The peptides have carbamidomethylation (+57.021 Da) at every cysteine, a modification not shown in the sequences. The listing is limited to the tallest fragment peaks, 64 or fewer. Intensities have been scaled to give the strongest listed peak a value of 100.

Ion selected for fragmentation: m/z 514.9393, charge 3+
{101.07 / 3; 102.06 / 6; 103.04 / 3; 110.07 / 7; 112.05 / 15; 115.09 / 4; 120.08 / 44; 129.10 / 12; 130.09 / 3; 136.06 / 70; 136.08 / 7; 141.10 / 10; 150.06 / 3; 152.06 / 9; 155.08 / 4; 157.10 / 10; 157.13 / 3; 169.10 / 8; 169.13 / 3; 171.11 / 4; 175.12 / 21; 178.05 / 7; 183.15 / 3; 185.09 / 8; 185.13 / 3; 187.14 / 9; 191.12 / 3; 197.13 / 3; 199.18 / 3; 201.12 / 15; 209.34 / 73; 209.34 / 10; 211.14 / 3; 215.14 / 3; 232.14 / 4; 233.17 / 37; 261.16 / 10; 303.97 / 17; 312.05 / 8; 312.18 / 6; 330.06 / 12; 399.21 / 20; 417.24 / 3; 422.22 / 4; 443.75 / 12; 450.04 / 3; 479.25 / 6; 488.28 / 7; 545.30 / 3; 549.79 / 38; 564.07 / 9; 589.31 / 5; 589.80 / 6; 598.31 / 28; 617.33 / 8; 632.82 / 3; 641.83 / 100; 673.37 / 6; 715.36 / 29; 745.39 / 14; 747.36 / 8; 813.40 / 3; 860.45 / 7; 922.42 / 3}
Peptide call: IFSPPDRGPAAATSR, probability 0.99
Modified residues: none; Theoretical neutral mass: 1541.7950 Da; Intensity explained: 48%; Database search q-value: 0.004; Protein's organism: Mus musculus; Residues the ladder does not order: P5-D6, R7-S14
Marked peaks:
{101.07 / 3 [?]; 102.06 / 6 [?]; 103.04 / 3 [?]; 110.07 / 7 [?]; 112.05 / 15 [?]; 115.09 / 4 [?]; 120.08 / 44 [imm(F)]; 129.10 / 12 [?]; 130.09 / 3 [?]; 136.06 / 70 [?]; 136.08 / 7 [?]; 141.10 / 10 [internal PA-CO]; 150.06 / 3 [?]; 152.06 / 9 [?]; 155.08 / 4 [internal GP]; 157.10 / 10 [internal SP-CO]; 157.13 / 3 [?]; 169.10 / 8 [internal PA]; 169.13 / 3 [?]; 171.11 / 4 [?]; 175.12 / 21 [y1]; 178.05 / 7 [?]; 183.15 / 3 [?]; 185.09 / 8 [internal SP]; 185.13 / 3 [?]; 187.14 / 9 [?]; 191.12 / 3 [?]; 197.13 / 3 [?]; 199.18 / 3 [?]; 201.12 / 15 [?]; 209.34 / 73 [?]; 209.34 / 10 [?]; 211.14 / 3 [?]; 215.14 / 3 [?]; 232.14 / 4 [?]; 233.17 / 37 [a2]; 261.16 / 10 [b2]; 303.97 / 17 [?]; 312.05 / 8 [?]; 312.18 / 6 [?]; 330.06 / 12 [?]; 399.21 / 20 [y12³⁺]; 417.24 / 3 [?]; 422.22 / 4 [?]; 443.75 / 12 [y9²⁺]; 450.04 / 3 [?]; 479.25 / 6 [?]; 488.28 / 7 [?]; 545.30 / 3 [?]; 549.79 / 38 [y11²⁺]; 564.07 / 9 [?]; 589.31 / 5 [y12-H2O²⁺]; 589.80 / 6 [y12-NH3²⁺]; 598.31 / 28 [y12²⁺]; 617.33 / 8 [?]; 632.82 / 3 [b13-NH3²⁺]; 641.83 / 100 [y13²⁺]; 673.37 / 6 [?]; 715.36 / 29 [y14²⁺]; 745.39 / 14 [?]; 747.36 / 8 [?]; 813.40 / 3 [?]; 860.45 / 7 [?]; 922.42 / 3 [?]}

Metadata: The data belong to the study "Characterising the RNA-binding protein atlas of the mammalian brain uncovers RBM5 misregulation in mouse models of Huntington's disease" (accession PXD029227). The sample originates from Mus musculus. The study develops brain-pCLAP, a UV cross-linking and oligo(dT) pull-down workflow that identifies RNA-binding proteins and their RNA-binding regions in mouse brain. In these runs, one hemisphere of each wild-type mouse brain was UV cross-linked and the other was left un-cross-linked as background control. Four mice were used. Experimental condition: material: brain hemisphere dissociated cells; genotype: wild type (R6/2 littermate); treatment: UV cross-linked (254 nm); extract: oligo(dT) pull-down of RNA-bound peptides; method: Q Exactive HF, C18 nanoLC, DDA. Enzyme used for proteolysis: trypsin. The fragments were produced by HCD.